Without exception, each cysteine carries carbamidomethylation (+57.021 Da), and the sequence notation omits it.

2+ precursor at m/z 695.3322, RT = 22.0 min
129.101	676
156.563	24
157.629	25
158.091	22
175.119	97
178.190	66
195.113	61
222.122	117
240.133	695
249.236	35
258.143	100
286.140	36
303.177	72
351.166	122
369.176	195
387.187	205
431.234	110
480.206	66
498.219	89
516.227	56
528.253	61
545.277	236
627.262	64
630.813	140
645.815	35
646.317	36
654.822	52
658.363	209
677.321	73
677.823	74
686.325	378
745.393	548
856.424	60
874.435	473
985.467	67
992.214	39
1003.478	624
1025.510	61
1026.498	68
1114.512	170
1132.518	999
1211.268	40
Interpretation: EKEEESLNQGAR - 99%
Modifications: none
Formula: C55H92N18O24
Calculated monoisotopic mass: 1388.6532 Da
Precursor error: -2.4 ppm
Matched intensity: 77%
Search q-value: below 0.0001
Source protein: Sodium/potassium/calcium exchanger 1 (SLC24A1, O60721)
Protein's organism: Homo sapiens
Fragment ions: y10 at 1132.518 | b2-H2O at 240.133 | y9 at 1003.478 | y7 at 745.393 | y8 at 874.435 | prec-H2O++ at 686.325 | y5 at 545.277 | y6 at 658.363 | b3 at 387.187 | b3-H2O at 369.176 | y10-H2O at 1114.512 | y11++ at 630.813 | y4 at 431.234 | b2 at 258.143 | y1 at 175.119 | b4-H2O at 498.219 | y3 at 303.177 | y9-H2O at 985.467 | b5-H2O at 627.262 | y5-NH3 at 528.253 | y8-H2O at 856.424 | b4 at 516.227 | y1-NH3 at 158.091

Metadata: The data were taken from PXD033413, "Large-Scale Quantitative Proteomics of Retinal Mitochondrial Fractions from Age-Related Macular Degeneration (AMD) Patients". Source organism: Homo sapiens. Digestion enzyme: trypsin. Data were collected on Orbitrap Fusion Lumos.